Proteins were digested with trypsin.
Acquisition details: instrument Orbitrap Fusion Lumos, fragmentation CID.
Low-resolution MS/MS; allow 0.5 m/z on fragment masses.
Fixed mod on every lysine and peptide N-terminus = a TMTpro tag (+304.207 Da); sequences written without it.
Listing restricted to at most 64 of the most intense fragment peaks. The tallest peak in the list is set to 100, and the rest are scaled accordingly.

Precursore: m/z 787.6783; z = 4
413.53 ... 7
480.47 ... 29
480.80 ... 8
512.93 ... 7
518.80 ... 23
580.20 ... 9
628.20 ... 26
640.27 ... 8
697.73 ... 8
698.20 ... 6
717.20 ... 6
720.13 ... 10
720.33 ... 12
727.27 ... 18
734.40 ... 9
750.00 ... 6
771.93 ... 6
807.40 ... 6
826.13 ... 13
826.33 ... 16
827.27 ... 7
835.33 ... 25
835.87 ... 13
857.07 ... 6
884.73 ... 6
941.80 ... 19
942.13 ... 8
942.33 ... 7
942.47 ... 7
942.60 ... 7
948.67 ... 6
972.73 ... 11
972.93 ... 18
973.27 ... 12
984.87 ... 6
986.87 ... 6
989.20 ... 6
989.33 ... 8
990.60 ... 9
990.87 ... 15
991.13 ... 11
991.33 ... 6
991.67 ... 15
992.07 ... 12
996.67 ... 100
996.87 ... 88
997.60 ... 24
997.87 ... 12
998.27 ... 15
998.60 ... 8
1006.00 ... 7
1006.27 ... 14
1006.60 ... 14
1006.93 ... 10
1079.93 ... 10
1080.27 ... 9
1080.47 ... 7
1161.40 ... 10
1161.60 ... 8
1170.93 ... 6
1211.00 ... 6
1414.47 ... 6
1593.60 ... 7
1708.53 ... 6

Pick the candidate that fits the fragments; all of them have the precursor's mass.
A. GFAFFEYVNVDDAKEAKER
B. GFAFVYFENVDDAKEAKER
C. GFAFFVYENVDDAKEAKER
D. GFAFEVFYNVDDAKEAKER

B, i.e. GFAFVYFENVDDAKEAKER. Matching the b and y ions to the spectrum gives 17 for A, 22 for B, 19 for C and 17 for D.

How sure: 0.99
Peak annotations: 807.40 -> y4; 835.33 -> y9++; 941.80 -> y11++; 1006.27 -> y12++; 1079.93 -> y13++; 1161.40 -> y14++; 1211.00 -> y15++; 580.20 -> b3; 727.27 -> b4; 826.33 -> b5; 989.33 -> b6; 1593.60 -> b11; 1708.53 -> b12; 1170.93 -> b15++; 720.33 -> y7++ or y13+++; 827.27 -> b5 isotope